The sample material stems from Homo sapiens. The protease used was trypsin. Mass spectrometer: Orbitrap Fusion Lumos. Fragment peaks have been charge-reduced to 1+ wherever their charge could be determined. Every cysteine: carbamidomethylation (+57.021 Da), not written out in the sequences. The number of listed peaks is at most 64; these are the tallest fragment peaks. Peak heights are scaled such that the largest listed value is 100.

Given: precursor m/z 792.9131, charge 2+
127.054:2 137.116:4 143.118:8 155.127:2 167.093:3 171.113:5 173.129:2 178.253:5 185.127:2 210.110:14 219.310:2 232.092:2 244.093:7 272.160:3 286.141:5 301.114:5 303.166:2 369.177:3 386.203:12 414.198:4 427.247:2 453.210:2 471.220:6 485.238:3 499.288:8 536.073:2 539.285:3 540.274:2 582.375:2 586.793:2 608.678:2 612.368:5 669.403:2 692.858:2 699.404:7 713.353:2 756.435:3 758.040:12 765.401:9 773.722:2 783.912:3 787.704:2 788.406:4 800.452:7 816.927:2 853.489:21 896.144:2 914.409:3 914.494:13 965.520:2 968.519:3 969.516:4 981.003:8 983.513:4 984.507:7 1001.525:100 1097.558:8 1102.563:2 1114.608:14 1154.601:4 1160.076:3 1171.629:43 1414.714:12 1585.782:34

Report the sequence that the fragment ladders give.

Precursor m/z = 792.9131, charge = 2+, neutral mass = 1583.812 Da.

y ladder, read from the C-terminal end, beginning with water plus a proton (19.018):
y1 185.127: +166.109 = R(+10.01)
y2 272.160: +87.033 = S
y3 386.203: +114.043 = N
y4 499.288: +113.085 = L/I
y5 612.368: +113.080 = L/I
y6 699.404: +87.036 = S
y7 800.452: +101.048 = T
y8 914.494: +114.042 = N
y9 1001.525: +87.031 = S
y10 1114.608: +113.083 = L/I
y11 1171.629: +57.021 = G
y13 1414.714: +243.085 = a gap that fits D + Q, or E + N, or G + W (order open)
Whole peptide (MH+) minus the last y ion: 170.10 = a gap that fits A + V, or G + L/I (order open)

We read the b series from the N-terminus, starting from a proton (1.007):
b2 171.113: +170.106 = a gap that fits A + V, or G + L/I (order open)
b3 286.141: +115.028 = D
b4 414.198: +128.057 = Q
b5 471.220: +57.022 = G

Putting the steps together: [170.106]DQGLSNTSLLNSR(+10). This is not a full sequence. Leu and Ile weigh the same, so both are written L.

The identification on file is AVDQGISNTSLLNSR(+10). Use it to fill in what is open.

170.106 Da is AV, whose residues add up to 170.106.
The whole peptide comes to 1583.814 Da, against 1583.812 measured.

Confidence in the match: very strong
Fragment annotation: [(143.118, "a2"), (171.113, "b2"), (185.127, "y1"), (244.093, "internal DQ"), (272.160, "y2"), (286.141, "b3"), (301.114, "internal DQG"), (369.177, "y3-NH3"), (386.203, "y3"), (414.198, "b4"), (453.210, "b5-H2O"), (471.220, "b5"), (499.288, "y4"), (612.368, "y5"), (699.404, "y6"), (783.912, "precursor-H2O^2"), (800.452, "y7"), (914.494, "y8"), (983.513, "y9-H2O"), (984.507, "y9-NH3"), (1001.525, "y9"), (1114.608, "y10"), (1154.601, "y11-NH3"), (1171.629, "y11"), (1414.714, "y13")]